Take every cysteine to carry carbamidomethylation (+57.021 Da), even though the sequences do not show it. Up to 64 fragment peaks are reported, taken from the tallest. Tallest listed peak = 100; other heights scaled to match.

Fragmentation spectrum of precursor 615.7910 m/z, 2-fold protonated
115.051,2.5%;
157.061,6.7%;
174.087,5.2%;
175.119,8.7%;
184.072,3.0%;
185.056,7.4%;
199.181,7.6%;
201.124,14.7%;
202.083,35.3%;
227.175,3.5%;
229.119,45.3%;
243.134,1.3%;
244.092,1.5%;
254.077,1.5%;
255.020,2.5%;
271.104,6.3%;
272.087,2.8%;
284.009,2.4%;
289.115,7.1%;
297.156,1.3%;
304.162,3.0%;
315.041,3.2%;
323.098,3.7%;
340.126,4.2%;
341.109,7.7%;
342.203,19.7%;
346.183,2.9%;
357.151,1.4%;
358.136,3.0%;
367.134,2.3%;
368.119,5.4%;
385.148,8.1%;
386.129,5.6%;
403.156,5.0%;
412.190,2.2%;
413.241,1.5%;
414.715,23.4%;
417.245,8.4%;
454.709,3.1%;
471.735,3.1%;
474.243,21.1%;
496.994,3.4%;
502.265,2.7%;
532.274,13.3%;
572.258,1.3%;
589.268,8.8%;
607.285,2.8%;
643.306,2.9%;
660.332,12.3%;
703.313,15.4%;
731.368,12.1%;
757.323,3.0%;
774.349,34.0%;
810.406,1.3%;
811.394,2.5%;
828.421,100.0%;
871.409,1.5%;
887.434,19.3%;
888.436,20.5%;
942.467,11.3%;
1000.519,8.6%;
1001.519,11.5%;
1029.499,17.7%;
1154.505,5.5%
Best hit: SNSNPAQDLER, 0.99
Modifications: none
Calculated monoisotopic mass: 1229.5636 Da
Share of listed intensity explained: 60%
Cleavages seen: 9 of 10
From protein: Engulfment and cell motility protein 3 (ELMO3, Q96BJ8)
Position in protein: 350-360
Organism: Homo sapiens
Observed mass: 1229.567 Da
Interpreted peaks:
175.119	y1
304.162	y2
417.245	y3
532.274	y4
660.332	y5
731.368	y6
828.421	y7
414.715	y7++
942.467	y8
471.735	y8++
1029.499	y9
202.083	b2
289.115	b3
403.156	b4
643.306	y5-NH3
810.406	y7-H2O
811.394	y7-NH3
184.072	b2-H2O
185.056	b2-NH3
271.104	b3-H2O
272.087	b3-NH3
385.148	b4-H2O
386.129	b4-NH3
174.087	a2
201.124	int(DL-CO)
229.119	int(DL)
243.134	int(LE)
244.092	int(QD)
297.156	int(PAQ)

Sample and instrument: Species sampled: Homo sapiens. MS2 fragmentation method: HCD.